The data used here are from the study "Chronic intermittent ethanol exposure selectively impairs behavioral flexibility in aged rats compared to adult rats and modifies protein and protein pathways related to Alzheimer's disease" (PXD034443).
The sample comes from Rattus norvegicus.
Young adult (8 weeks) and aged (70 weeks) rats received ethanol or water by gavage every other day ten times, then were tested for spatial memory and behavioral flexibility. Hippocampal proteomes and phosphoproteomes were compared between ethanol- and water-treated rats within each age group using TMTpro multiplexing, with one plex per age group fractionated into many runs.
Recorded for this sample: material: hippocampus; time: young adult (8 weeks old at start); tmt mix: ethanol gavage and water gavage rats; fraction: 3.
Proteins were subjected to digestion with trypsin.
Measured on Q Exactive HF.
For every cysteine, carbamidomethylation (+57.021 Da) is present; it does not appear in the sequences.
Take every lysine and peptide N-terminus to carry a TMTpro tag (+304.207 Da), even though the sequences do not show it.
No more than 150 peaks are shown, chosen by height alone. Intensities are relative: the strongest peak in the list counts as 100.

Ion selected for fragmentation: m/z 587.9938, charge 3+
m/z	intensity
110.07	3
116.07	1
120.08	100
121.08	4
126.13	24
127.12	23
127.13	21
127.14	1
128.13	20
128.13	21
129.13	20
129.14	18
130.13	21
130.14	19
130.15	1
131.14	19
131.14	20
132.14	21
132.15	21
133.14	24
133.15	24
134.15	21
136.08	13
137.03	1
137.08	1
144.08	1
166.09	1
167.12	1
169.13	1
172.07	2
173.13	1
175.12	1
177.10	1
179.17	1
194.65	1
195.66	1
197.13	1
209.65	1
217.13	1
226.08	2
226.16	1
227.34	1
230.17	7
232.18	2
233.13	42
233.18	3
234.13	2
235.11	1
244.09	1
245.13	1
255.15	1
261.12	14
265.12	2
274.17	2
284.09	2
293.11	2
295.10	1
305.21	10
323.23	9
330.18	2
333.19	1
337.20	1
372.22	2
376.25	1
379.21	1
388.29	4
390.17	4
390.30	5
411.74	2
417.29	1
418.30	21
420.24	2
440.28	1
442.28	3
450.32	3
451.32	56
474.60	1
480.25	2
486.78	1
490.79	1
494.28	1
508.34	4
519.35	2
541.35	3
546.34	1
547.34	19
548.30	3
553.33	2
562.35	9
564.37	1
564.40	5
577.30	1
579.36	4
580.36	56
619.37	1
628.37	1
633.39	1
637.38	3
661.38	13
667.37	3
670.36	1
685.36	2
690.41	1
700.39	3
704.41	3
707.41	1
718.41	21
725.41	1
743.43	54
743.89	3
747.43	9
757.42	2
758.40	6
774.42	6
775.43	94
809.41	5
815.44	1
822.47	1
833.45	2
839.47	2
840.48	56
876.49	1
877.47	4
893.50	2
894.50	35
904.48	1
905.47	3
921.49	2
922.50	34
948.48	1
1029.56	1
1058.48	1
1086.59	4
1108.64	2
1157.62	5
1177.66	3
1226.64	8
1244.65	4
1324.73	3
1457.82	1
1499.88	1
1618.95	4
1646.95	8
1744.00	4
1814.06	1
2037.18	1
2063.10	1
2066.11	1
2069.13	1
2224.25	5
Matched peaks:
mz,ion
120.08,immonium F
121.08,immonium F iso1
126.13,reporter ion
127.12,reporter ion
127.13,reporter ion
127.14,reporter ion
128.13,reporter ion
128.13,reporter ion
129.13,reporter ion
129.14,reporter ion
130.13,reporter ion
130.14,reporter ion
130.15,reporter ion
131.14,reporter ion
131.14,reporter ion
132.14,reporter ion
132.15,reporter ion
133.14,reporter ion
133.15,reporter ion
134.15,reporter ion
136.08,immonium Y
137.08,immonium Y iso1
144.08,NG-CO internal
172.07,NG internal
217.13,FP-CO internal
226.08,EN-H2O internal
226.16,y1++
233.13,PY-CO internal
234.13,PY-CO internal iso1
244.09,EN internal
245.13,FP internal
261.12,PY internal
265.12,YE-CO internal
293.11,YE internal
305.21,intact tag
372.22,y3++
390.17,PYE internal
390.30,a1
411.74,y4-H2O++
418.30,b1
451.32,y1
494.28,y5++
519.35,a2
547.34,b2
562.35,y2-H2O
580.36,y2
633.39,a3
661.38,b3
690.41,a4
700.39,b4-H2O
718.41,b4
725.41,y3-H2O
743.43,y3
747.43,a5
757.42,b5-H2O
758.40,b5-NH3
775.43,b5
822.47,y4-H2O
840.48,y4
894.50,a6
904.48,b6-H2O
905.47,b6-NH3
922.50,b6
Candidate peptides:
  LENGGFPYEK [high]
Modified residues: only the fixed ones
Calculated monoisotopic mass: 1760.9594 Da
Precursor mass error: +0.1 ppm
Intensity explained: 85%
Bond coverage: 9 of 9
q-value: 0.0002
Order not shown by the fragments: none